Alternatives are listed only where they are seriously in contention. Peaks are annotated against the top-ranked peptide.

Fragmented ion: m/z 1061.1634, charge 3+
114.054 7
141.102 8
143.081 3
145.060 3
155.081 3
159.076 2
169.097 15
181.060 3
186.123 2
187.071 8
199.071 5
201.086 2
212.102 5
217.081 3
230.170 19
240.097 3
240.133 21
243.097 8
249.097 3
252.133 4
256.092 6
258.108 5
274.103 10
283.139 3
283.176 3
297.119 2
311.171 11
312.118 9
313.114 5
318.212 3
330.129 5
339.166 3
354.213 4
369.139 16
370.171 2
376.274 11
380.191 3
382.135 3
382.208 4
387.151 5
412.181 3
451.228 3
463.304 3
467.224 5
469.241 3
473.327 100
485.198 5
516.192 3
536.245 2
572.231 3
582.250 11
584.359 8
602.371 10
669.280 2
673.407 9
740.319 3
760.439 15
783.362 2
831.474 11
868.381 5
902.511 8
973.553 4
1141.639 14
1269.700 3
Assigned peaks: 114.054 b1+, 141.102 internal AP-CO, 143.081 internal AA, 145.060 internal SG, 155.081 internal GP, 159.076 internal SA, 169.097 internal AP, 187.071 internal GE, 199.071 internal ES-H2O, 201.086 internal AE, 212.102 internal GGP, 217.081 internal ES, 230.170 whole tag, 240.097 internal GAE-H2O, 240.133 internal APA, 243.097 b2+, 252.133 internal GPP, 256.092 internal ESG-H2O, 258.108 internal GAE, 274.103 internal ESG, 311.171 internal APAA, 312.118 b3-H2O+, 330.129 b3+, 339.166 internal PPGS, 369.139 b4-H2O+, 370.171 internal PGSQ, 376.274 y1+, 382.208 internal PAAAA, 387.151 b4+, 467.224 internal PPGSQ, 469.241 internal PAAAAS, 473.327 y2+, 485.198 internal PGSQD, 516.192 b5+, 572.231 internal PGSQDS, 582.250 internal PPGSQD, 584.359 y3-H2O+, 602.371 y3+, 673.407 y4+, 760.439 y5+, 831.474 y6+, 902.511 y7+, 973.553 y8+, 1141.639 y10+, 1269.700 y12+
Ranking:
  (ac)-AESGESGGPPGSQDSAAGAEGAGAPAAAASAEPK(tmt)	90%
Modified residues: acetylation on the N-terminus and a TMT 6/10/11-plex tag on K34 | Matched intensity: 88% | Backbone bonds with an ion: 15 of 33 | Species: Homo sapiens | Order not fixed by the main ion series: S6-A22, G23-A24, P25-A26

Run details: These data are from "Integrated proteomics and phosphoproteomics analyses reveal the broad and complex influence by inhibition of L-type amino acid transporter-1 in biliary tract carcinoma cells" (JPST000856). Derived from Homo sapiens. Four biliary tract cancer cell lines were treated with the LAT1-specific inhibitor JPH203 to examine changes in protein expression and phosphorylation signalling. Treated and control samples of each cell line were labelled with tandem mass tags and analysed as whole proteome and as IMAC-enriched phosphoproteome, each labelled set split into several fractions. Sample details: strain: KKU-055; material: biliary tract cancer cells; extract: whole proteome. The digestion used trypsin. MS used: Q Exactive.